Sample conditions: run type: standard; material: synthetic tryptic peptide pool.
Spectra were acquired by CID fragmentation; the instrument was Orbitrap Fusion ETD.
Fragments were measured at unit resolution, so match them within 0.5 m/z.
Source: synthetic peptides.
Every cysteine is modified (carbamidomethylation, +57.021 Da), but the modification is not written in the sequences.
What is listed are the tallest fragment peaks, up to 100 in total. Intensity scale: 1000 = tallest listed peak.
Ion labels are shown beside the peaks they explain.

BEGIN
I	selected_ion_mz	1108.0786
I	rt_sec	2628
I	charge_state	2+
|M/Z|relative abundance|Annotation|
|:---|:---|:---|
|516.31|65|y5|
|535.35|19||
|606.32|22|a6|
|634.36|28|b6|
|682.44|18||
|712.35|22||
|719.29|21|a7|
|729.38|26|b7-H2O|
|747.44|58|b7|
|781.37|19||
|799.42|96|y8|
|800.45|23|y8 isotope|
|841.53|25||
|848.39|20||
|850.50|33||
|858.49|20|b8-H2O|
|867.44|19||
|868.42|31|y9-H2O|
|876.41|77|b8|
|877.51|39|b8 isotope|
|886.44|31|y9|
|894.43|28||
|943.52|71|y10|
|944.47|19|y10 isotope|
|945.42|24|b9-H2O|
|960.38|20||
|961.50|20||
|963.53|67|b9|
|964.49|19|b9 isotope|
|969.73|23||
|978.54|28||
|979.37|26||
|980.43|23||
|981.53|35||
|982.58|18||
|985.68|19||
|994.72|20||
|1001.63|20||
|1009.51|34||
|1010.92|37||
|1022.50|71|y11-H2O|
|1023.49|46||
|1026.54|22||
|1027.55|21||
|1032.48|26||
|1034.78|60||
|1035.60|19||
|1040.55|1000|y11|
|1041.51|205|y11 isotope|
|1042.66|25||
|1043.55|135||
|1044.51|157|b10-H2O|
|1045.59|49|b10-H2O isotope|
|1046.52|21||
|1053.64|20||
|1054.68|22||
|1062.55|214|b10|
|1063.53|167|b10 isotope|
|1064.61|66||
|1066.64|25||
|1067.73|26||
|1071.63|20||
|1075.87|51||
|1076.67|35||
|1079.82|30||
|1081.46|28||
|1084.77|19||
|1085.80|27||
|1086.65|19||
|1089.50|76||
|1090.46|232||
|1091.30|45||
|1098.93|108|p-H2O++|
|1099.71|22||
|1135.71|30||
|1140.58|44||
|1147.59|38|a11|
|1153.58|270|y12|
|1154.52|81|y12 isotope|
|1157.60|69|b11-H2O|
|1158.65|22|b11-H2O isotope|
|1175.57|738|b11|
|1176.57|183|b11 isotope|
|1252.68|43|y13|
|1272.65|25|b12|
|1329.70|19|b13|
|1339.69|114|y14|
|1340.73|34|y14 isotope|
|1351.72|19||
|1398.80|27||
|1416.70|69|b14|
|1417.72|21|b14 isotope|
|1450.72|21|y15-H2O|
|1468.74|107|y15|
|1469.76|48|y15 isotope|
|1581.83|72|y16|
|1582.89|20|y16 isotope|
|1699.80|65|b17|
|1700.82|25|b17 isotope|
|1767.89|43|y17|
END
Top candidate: GHGPVWIESVLPGSPADNAALK, 99%
PTMs: none; Elemental formula: C100H155N27O30; Monoisotopic mass: 2214.1433 Da; Error: -0.3 ppm; Precursor neutral mass: 2214.143 Da; Order not shown by the fragments: G1-V5, P15-D17, N18-K22